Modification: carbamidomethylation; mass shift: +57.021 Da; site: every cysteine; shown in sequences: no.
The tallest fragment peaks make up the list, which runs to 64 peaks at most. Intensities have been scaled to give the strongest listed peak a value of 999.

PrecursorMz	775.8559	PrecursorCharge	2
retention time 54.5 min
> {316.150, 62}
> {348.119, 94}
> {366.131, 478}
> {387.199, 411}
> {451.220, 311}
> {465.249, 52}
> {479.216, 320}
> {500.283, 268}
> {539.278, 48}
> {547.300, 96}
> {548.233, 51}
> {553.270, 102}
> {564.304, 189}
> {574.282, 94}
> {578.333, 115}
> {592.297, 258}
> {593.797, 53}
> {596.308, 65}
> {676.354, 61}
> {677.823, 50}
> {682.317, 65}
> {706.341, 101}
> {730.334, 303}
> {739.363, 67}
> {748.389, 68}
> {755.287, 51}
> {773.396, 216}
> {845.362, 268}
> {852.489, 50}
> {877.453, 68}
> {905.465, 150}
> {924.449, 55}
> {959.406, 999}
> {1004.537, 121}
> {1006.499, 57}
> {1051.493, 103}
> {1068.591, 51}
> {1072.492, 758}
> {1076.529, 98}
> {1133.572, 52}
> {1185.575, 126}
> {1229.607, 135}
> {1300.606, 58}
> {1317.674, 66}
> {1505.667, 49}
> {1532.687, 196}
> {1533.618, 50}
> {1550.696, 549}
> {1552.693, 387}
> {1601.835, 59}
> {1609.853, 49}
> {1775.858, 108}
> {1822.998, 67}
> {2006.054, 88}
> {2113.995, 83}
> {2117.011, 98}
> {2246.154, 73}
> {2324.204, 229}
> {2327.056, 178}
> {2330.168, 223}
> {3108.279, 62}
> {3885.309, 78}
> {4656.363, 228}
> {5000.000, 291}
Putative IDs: {"YSDLLNDDDLPDR": "likely", "YSDILNDDDLPDR": "long shot"}
Measured neutral mass: 1549.697 Da
Annotated peaks for the first candidate: 387.199 y3 | 500.283 y4 | 730.334 y6 | 845.362 y7 | 959.406 y8 | 1072.492 y9 | 1185.575 y10 | 1300.606 y11 | 366.131 b3 | 479.216 b4 | 592.297 b5 | 706.341 b6 | 348.119 b3-H2O | 574.282 b5-H2O | 451.220 a4 | 564.304 a5 | 1550.696 precursor | 316.150 int. SDL

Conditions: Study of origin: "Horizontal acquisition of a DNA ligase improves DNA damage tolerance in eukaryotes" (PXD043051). The sample originates from Adineta vaga. Conditions of this sample: material: whole animal soluble protein extract. Protein cleavage by trypsin. The mass spectrometer used for acquisition was timsTOF Pro.